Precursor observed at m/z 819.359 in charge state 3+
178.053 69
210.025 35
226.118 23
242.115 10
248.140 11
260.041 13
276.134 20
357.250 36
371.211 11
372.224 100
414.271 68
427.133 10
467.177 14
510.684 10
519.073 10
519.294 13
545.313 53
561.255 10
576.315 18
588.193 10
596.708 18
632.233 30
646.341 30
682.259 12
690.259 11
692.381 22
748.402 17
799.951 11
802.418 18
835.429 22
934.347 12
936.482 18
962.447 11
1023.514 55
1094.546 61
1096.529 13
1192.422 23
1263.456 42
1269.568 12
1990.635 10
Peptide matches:
1. [+57.0215]-SPSC[+57.0215]SNQDSGDAVASTSTAGFPQK - low
Marked peaks: 242.115 b2, 276.134 internal AGF, 372.224 y3, 519.294 y4, 576.315 y5, 690.259 b6, 748.402 y7, 835.429 y8, 936.482 y9, 1023.514 y10, 1094.546 y11, 1192.422 b11, 1263.456 b12

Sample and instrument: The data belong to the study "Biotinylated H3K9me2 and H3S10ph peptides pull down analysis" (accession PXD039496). Species of origin: Mus musculus. Sample details: strain: EGFP-SSC cell line; material: spermatogonial stem cell lysate; treatment: H3S10ph peptide bait; time: 48 h differentiation co-culture; extract: biotin-streptavidin peptide pull-down, on-bead digest. enzyme=trypsin. The instrument used was Orbitrap Fusion Lumos. Peaks come from MaxQuant's processed lists, in which most multiply charged fragments are given as 1+.